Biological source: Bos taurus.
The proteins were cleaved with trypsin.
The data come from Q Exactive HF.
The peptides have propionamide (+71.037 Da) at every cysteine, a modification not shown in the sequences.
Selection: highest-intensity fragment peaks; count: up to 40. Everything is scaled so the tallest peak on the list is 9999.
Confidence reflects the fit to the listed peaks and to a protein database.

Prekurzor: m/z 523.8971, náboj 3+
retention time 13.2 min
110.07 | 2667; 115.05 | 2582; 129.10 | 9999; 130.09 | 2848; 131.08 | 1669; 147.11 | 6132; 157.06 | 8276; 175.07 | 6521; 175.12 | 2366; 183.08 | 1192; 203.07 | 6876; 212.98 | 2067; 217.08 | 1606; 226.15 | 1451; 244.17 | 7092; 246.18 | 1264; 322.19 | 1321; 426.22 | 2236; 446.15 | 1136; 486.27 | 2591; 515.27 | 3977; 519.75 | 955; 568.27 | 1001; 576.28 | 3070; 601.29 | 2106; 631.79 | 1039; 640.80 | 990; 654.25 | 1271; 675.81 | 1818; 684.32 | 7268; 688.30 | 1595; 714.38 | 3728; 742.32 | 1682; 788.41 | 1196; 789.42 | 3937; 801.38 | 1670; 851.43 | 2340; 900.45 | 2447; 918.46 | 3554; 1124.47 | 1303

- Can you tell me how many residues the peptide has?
  The peptide has 14 residues.

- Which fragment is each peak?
  - y1+, 147.11
- y2+, 244.17
- y4+, 486.27
- y5+, 601.29
- y6+, 714.38
- y7+, 851.43
- y7++, 426.22
- y10++, 576.28
- y11++, 640.80
- y12++, 684.32
- b2+, 203.07
- y1-H2O+, 129.10
- y1-NH3+, 130.09
- y2-H2O+, 226.15
- y11-H2O++, 631.79
- y12-NH3++, 675.81
- a2+, 175.07
- int SE, 217.08
- int AHL, 322.19
- int DSEN, 446.15
- immonium H, 110.07

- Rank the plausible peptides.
  1. SDSENDAHLDNQPK 0.99

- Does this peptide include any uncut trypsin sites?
  None.

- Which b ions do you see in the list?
  b2.

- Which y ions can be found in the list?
  y1, y2, y4, y5, y6, y7, y10, y11 and y12.

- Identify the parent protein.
  Melanoma inhibitory activity protein 2 (MIA2, A0A3Q1LM15), residues 911 to 924 (not unique: other genes encoding it, 1).